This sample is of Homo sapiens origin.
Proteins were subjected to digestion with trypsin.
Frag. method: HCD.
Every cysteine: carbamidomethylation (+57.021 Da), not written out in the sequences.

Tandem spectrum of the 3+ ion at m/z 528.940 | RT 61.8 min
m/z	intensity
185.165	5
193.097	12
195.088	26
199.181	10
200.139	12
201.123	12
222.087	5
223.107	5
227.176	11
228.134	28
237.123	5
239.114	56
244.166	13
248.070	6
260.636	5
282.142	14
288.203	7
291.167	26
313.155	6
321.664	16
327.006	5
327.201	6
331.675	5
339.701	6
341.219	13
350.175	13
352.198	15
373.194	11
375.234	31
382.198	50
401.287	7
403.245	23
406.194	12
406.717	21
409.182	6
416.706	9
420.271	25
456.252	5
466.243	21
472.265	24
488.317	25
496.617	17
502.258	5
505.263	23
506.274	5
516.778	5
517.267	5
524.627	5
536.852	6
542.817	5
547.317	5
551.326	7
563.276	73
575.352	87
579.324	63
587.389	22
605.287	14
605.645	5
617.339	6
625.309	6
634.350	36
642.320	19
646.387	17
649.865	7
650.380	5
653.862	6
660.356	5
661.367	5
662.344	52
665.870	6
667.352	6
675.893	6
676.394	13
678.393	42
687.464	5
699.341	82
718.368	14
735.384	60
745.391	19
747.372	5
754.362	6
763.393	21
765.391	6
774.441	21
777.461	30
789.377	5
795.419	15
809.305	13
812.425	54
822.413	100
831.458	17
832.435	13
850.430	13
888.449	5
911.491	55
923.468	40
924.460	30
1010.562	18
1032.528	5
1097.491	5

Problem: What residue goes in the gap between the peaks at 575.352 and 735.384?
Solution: Taking the difference yields 160.032, in agreement with cysteine (C) with carbamidomethylation, residue mass 160.031.

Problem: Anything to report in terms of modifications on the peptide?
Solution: Modifications to report: none.

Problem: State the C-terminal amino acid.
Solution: Arginine, i.e. R.

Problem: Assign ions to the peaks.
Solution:
* 288.203 = y2
* 375.234 = y3
* 488.317 = y4
* 575.352 = y5
* 735.384 = y6
* 822.413 = y7
* 923.468 = y8
* 403.245 = b3
* 563.276 = b4
* 282.142 = b4++
* 662.344 = b5
* 331.675 = b5++
* 763.393 = b6
* 382.198 = b6++
* 850.430 = b7
* 1097.491 = b9
* 745.391 = b6-H2O
* 373.194 = b6-H2O++
* 416.706 = b7-H2O++
* 634.350 = a5

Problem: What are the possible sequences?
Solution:
  RVFCVTSCSLSLR (almost certain)

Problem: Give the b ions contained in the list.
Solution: b3, b4, b5, b6, b7 and b9.

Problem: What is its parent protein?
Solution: Probable ATP-dependent RNA helicase DDX60 (DDX60, Q8IY21), residues 261 to 273.